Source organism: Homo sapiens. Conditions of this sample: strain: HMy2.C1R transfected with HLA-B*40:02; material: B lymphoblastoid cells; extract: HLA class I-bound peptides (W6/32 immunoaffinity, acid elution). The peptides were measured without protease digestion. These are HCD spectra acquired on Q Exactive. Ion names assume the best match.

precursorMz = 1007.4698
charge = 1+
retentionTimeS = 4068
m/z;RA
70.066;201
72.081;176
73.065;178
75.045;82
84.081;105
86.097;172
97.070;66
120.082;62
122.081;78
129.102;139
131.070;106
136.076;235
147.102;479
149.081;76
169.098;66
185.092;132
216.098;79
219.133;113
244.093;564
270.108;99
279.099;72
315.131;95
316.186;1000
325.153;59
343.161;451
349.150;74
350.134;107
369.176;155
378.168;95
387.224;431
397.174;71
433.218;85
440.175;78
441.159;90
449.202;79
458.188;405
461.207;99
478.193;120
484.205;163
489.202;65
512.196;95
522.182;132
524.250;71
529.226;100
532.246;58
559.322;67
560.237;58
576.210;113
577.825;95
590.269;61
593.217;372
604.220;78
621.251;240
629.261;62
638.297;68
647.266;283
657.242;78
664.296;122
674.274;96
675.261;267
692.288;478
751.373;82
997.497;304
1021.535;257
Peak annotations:
70.066  imm(P)
72.081  imm(V)
86.097  imm(L/I)
136.076  imm(Y)
169.098  internal AP
185.092  internal PS
216.098  a2
219.133  y2
244.093  b2
279.099  internal DY
316.186  y3
343.161  b3
350.134  internal DYA
378.168  internal VDY
387.224  y4
440.175  b4-H2O
441.159  b4-NH3
449.202  internal VDYA
458.188  b4
604.220  b5-NH3
621.251  b5
664.296  a6
674.274  b6-H2O
675.261  b6-NH3
692.288  b6
Candidate peptides:
1. NEVDYAPSL (99%)
Modified residues: none | Chemical formula: C44H66N10O17 | Calculated mass: 1006.4607 Da | Bond coverage: 6 of 8 | Protein: CDAN1-interacting nuclease 1 (CDIN1, Q9Y2V0) | Taxon: Homo sapiens